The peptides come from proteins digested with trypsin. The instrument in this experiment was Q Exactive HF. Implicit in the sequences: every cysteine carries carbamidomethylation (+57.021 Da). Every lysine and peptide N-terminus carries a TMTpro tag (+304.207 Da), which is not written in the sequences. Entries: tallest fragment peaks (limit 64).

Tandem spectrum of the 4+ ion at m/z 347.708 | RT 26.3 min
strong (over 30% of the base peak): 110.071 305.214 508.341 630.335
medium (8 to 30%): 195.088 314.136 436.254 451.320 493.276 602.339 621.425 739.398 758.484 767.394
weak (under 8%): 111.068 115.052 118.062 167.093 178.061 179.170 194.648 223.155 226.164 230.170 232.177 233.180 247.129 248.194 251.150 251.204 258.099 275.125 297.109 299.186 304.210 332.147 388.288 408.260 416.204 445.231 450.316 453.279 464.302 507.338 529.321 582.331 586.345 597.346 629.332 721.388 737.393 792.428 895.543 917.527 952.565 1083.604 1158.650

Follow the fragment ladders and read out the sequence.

The neutral mass is 1386.803 Da for the 4+ precursor at m/z 347.708.

We read the y series from the C-terminus, starting from water plus a proton (19.018):
y1 451.320: +432.302 = K(+304.21)
y2 508.341: +57.021 = G
y3 621.425: +113.084 = L/I
y4 758.484: +137.059 = H
y5 895.543: +137.059 = H
y6 952.565: +57.022 = G
Gap between the last y ion and the whole peptide (MH+): 435.25 = M with the terminal +304.21

Here is the b series, read from the N-terminus and starting from a proton (1.007):
b1 436.254: +435.247 = M with the terminal +304.21
b2 493.276: +57.022 = G
b3 630.335: +137.059 = H
b4 767.394: +137.059 = H
From: last b ion; to: whole peptide (MH+ - H2O); difference: 602.41 = a gap (residues unknown)

The assignment is MGHHLGK, and calculation gives its mass as 1386.805 Da. The mass differences alone cannot distinguish L from I.

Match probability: 99%
Annotation:
110.07 Imm-H
508.34 y2
630.34 b3
305.21 tag ion
621.43 y3
602.34 a3
758.48 y4
451.32 y1
739.40 a4
767.39 b4
493.28 b2
436.25 b1
195.09 internal GH
332.15 internal GHH
251.15 internal HL
223.16 internal HL-CO
275.13 internal HH
952.57 y6
408.26 a1
167.09 internal GH-CO
226.16 y1++
445.23 internal GHHL
247.13 internal HH-CO
895.54 y5
299.19 y5+++